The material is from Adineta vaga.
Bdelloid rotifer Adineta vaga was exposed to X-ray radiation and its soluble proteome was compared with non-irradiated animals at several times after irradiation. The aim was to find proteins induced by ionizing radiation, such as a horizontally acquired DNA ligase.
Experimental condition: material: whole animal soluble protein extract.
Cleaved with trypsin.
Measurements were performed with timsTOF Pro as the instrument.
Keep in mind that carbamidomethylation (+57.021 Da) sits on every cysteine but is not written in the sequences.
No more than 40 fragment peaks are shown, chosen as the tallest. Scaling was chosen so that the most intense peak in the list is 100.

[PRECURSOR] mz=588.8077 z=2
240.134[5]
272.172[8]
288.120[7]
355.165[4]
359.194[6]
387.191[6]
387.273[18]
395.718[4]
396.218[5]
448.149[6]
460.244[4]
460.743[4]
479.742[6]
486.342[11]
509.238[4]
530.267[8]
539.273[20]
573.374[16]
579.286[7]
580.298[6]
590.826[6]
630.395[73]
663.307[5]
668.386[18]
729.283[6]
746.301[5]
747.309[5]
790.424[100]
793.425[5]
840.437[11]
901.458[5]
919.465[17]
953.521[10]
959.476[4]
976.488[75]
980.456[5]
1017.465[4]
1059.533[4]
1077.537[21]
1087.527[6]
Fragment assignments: {"387.273": "y3 +LVR", "486.342": "y4 +V", "573.374": "y5 +S", "630.395": "y6 +G", "790.424": "y7 +C", "395.718": "y7++", "919.465": "y8 +E", "460.244": "y8++", "976.488": "y9 +G", "1077.537": "y10 +T", "539.273": "y10++", "387.191": "b4", "901.458": "y8-H2O", "959.476": "y9-NH3", "479.742": "y9-H2O++", "1059.533": "y10-H2O", "530.267": "y10-H2O++", "240.134": "b3-H2O", "359.194": "a4", "580.298": "precursor-NH3++", "288.120": "internal TGE", "448.149": "internal TGEC", "460.743": "y8++ M+1"}
Ranking:
* VTGECGSVLVR (prob. 99%)
Mods: only the fixed ones | Elemental formula: C48H85N15O17S | Backbone bonds with an ion: 8 of 10 | Residues whose order the peaks leave open: L9-R11